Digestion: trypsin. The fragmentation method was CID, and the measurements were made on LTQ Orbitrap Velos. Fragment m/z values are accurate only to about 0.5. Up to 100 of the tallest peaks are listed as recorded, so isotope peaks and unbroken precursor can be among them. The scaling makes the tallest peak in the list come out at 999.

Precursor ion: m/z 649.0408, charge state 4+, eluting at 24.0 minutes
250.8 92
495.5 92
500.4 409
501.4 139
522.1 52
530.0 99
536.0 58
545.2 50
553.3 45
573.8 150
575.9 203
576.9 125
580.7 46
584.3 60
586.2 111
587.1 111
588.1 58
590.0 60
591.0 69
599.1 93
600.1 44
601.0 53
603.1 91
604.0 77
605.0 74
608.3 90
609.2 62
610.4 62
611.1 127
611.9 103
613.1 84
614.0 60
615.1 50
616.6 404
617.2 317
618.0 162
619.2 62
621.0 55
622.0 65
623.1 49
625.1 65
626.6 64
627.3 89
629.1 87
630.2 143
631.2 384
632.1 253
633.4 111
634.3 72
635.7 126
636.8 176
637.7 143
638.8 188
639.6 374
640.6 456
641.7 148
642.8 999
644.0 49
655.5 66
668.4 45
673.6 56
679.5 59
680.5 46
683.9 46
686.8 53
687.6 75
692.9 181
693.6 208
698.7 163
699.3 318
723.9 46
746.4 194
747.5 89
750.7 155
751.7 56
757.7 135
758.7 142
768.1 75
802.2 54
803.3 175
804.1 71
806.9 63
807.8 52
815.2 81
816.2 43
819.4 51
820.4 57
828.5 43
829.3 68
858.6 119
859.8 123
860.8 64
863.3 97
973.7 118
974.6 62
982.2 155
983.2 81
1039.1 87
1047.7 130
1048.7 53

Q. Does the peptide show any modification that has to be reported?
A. None to report.

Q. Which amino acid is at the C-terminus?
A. It is arginine (R).

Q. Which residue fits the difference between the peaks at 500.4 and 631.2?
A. The match is methionine (M): gap 130.8, residue mass 131.0.

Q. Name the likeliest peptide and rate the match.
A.
#1 GKDRNENEVESTSSANEDMPVER, almost certain

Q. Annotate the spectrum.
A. [(250.8, "y_4++"), (495.5, "y_8++"), (500.4, "y_4+"), (501.4, "y_4+ 13C"), (553.3, "b_5-H2O+"), (630.2, "b_11++"), (631.2, "y_5+"), (668.4, "y_12++"), (723.9, "b_13++"), (746.4, "y_6+"), (747.5, "y_6+ 13C"), (803.3, "b_15++"), (859.8, "b_16++"), (982.2, "b_18++"), (1047.7, "b_19++")]

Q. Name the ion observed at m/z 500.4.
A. mz=500.4; ion=y_4+; description=the last 4 residues (PVER), charge 1+

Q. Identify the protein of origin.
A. Retinoic acid receptor RXR-alpha (RXRA, P19793), residues 212 to 234.

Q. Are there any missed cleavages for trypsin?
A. 2, located after K2 and R4.

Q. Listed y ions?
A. y4, y5, y6, y8 and y12.